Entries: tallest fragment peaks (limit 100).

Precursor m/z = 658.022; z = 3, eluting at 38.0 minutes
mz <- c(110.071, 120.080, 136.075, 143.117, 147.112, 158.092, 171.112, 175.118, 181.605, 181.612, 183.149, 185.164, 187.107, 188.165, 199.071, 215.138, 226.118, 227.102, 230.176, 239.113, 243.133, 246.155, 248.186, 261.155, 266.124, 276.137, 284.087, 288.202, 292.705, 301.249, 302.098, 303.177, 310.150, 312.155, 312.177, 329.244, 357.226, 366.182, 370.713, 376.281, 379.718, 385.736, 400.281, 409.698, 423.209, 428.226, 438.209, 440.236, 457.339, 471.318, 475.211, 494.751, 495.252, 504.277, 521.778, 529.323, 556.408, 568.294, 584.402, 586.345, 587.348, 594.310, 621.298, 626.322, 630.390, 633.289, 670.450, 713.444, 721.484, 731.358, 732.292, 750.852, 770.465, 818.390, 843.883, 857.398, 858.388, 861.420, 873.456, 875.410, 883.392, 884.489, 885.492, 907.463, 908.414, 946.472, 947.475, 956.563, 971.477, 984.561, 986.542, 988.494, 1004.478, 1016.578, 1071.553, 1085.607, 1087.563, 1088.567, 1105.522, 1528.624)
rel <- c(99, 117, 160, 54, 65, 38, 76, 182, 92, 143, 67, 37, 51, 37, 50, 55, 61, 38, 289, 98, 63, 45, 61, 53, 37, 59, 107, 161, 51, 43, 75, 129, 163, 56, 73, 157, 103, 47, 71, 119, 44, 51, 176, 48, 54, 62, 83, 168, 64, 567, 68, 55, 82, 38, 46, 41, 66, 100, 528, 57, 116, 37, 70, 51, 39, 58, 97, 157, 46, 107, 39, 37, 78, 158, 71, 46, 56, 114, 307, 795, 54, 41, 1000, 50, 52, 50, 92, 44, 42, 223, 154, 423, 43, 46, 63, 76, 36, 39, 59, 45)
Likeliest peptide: (tmt)-VAALEGDVLGSYQHGAR
Assignment confidence: 99%
Modifications: a TMT 6/10/11-plex tag on the N-terminus
Cleavages seen: 13 of 16
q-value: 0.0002
Taxon: Escherichia coli
Precursor neutral mass: 1971.044 Da
Fragment annotation: Imm-H (110.071); Imm-Y (136.075); int LG-CO (143.117); y1-NH3 (158.092); int LG (171.112); y1 (175.118); int LE-CO (215.138); int LE (243.133); y2 (246.155); int QH (266.124); y5-NH3++ (276.137); int EGD-H2O (284.087); int EGD (302.098); y3 (303.177); y6++ (366.182); y7++ (409.698); y4-NH3 (423.209); y8++ (438.209); y4 (440.236); y9++ (494.751); y5 (568.294); b4 (584.402); y12-H2O++ (621.298); b5 (713.444); y6 (731.358); b6 (770.465); y7 (818.390); y8-H2O (857.398); y8-NH3 (858.388); y8 (875.410); b7 (885.492); a8 (956.563); y9-NH3 (971.477); b8 (984.561); y9 (988.494); y10 (1087.563); y10 13C (1088.567)

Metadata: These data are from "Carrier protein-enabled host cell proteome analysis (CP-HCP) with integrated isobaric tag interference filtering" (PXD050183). Species of origin: Escherichia coli. The peptides result from digestion with trypsin. Fragmentation: HCD; instrument: Orbitrap Fusion.